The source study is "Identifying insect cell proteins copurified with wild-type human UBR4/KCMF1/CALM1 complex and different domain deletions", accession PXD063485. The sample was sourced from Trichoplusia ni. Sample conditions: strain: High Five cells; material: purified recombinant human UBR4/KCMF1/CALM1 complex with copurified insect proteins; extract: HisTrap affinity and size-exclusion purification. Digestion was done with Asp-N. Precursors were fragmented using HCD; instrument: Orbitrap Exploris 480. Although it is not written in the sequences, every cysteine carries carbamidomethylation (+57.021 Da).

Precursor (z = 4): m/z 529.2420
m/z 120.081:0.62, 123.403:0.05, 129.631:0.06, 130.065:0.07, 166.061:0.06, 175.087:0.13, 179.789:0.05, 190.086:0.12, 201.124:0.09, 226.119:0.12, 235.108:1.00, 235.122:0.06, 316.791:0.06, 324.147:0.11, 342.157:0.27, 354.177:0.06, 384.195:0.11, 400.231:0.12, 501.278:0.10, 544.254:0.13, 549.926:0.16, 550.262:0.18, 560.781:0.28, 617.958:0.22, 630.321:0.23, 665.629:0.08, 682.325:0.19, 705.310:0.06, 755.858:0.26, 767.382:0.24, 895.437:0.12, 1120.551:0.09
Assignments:
400.231,y4
501.278,y5
630.321,y6
767.382,y7
384.195,y7++
895.437,y8
1120.551,y10
560.781,y10++
682.325,y13++
755.858,y14++
549.926,y15+++
617.958,y17+++
235.108,a2
226.119,int PQ
342.157,int GFH
354.177,int PQQ
120.081,immonium F
550.262,y15+++ isotope
Best match: DFGFHFGGEPQQHETPRGA
Confidence: confident, 99%
PTMs: none; Chemical formula: C94H128N28O29; Precursor error: -0.6 ppm; Bonds covered: 10 of 18; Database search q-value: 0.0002; Species: Trichoplusia ni; Measured neutral mass: 2112.939 Da